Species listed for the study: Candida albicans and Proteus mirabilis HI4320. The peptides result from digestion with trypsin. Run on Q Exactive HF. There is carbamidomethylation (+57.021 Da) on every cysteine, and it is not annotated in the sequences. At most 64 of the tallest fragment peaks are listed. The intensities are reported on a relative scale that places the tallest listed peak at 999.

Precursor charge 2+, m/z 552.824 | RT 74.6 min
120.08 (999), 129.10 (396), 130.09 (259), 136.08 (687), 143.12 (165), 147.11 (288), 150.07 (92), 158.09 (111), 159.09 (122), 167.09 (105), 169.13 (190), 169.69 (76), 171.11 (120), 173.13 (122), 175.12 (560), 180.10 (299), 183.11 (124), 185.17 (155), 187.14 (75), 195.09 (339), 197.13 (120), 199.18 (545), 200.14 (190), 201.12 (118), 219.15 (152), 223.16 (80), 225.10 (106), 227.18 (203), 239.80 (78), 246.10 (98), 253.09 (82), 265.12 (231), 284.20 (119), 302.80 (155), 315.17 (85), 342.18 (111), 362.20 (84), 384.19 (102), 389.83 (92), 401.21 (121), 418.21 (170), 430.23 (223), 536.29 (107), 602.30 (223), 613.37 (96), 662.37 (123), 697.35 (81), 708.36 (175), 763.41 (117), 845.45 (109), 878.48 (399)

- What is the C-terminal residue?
  Arginine, i.e. R.

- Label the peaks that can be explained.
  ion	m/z
y1 +R	175.12
y4 +TPY	536.29
y6 +TA	708.36
y8 +GL	878.48
b2 +IL	227.18
b3 +G	284.20
y1-NH3	158.09
y3-NH3	418.21
a2	199.18
imm. Y	136.08

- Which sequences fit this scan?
  1) ILGLTATPYR (confident)

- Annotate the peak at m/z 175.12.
  Assignment for m/z 175.12: y1, i.e. the last residue (R), charge 1+.

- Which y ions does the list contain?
  y1, y4, y6 and y8.

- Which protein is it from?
  Helicase (PMI0827, B4ET94, Proteus mirabilis), residues 148 to 157.

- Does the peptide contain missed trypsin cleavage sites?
  Zero missed sites.